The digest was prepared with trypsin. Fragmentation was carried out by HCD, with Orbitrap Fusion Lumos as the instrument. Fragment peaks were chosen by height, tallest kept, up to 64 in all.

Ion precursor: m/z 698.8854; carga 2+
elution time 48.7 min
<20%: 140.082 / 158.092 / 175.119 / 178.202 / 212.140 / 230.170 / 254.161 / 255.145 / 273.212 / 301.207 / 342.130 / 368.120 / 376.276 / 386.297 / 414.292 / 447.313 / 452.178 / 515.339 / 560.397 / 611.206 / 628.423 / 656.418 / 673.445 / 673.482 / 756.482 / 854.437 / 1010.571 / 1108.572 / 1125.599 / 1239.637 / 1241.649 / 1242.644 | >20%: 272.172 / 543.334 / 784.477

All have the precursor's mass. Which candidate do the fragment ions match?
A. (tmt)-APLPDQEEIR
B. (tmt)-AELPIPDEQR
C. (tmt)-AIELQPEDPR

C, which is (tmt)-AIELQPEDPR. Totals of matched b and y ions: 2 for A, 4 for B and 10 for C.

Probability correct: 99%
Ion assignments: y2 at 272.172, b3 at 543.334, b5 at 784.477, b8 at 1125.599, b4 at 656.418, y1 at 175.119, b1 at 301.207, b2 at 414.292, y2-NH3 at 255.145, tag ion at 230.170, a5 at 756.482, a1 at 273.212, a3 at 515.339, y2-H2O at 254.161, a2 at 386.297, a4 at 628.423, PED internal at 342.130, b7 at 1010.571, b8-NH3 at 1108.572, y1-NH3 at 158.092, y7 at 854.437